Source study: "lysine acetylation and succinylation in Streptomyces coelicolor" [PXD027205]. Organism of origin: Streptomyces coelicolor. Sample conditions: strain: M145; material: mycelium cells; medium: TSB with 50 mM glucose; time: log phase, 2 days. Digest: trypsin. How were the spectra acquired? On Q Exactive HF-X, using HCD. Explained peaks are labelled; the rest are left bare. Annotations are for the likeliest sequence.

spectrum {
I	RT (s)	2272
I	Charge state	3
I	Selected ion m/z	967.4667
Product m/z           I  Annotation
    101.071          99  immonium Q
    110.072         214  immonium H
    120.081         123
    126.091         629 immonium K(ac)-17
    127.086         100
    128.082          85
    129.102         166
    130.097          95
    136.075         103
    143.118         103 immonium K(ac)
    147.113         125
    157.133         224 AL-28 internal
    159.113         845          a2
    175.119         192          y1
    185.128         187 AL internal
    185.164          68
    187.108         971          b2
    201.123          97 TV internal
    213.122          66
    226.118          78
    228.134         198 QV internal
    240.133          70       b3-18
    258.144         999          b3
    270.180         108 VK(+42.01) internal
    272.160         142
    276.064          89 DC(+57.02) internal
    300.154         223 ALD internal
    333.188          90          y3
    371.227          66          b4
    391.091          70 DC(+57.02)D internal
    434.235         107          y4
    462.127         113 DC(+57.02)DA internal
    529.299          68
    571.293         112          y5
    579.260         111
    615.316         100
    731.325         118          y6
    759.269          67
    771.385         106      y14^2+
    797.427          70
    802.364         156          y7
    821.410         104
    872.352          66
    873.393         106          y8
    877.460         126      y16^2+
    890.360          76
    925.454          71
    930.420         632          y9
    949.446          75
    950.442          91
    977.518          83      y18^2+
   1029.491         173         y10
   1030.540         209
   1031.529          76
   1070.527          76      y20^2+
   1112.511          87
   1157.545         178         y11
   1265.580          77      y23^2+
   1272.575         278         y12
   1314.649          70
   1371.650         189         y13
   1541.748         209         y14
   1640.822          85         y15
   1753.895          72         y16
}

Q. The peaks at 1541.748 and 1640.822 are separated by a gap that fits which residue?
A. Delta = 99.074; match: valine (V) (residue mass 99.068).

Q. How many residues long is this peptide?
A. The peptide has 27 residues.

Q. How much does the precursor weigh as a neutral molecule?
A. 2899.378 Da, calculated as (m/z − 1.00728) × 3.

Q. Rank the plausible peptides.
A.
- SVALDC(+57.02)DADTVLVK(+42.01)VDQVGAAC(+57.02)HTGTR 0.99

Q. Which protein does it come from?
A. Phosphoribosyl-AMP cyclohydrolase (hisI, Q9S2U1), residues 90 to 116.

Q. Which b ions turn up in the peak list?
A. b2, b3 and b4.

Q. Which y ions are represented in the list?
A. y1, y3, y4, y5, y6, y7, y8, y9, y10, y11, y12, y13, y14, y15, y16, y18, y20 and y23.